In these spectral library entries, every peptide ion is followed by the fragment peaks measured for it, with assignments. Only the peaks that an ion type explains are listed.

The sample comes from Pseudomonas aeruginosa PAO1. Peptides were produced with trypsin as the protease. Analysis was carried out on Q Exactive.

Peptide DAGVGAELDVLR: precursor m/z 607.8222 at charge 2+
    872.481[100.0] y(8)
    244.092[59.5] b(3)
    187.071[34.2] b(2)
    387.270[18.2] y(3)
    744.423[17.4] y(6)
    159.076[16.6] a(2)
    615.380[15.2] y(5)
    815.461[14.2] y(7)
    315.165[12.4] a(4)
    175.119[12.1] y(1)
    502.296[8.9] y(4)
    1028.573[7.9] y(10)
    971.551[5.1] y(9)
    157.097[5.0] internal GV
    343.161[4.9] b(4)
    288.202[3.2] y(2)
    258.108[3.1] internal GAE
    505.784[2.7] y(10)-H2O++
    214.119[2.5] internal GVG
    226.082[2.3] b(3)-H2O
    855.461[2.2] y(8)-NH3
    271.175[1.8] y(2)-NH3
    213.159[1.8] internal VL
    228.134[1.8] internal AGV
    598.813[1.7] precursor-H2O++
    185.164[1.7] internal VL-CO
    854.468[1.7] y(8)-H2O
    358.160[1.6] internal ELD
    726.413[1.5] y(6)-H2O
    201.085[1.4] internal AE
    485.273[1.3] y(4)-NH3
    370.245[1.3] y(3)-NH3
Conf.: 0.99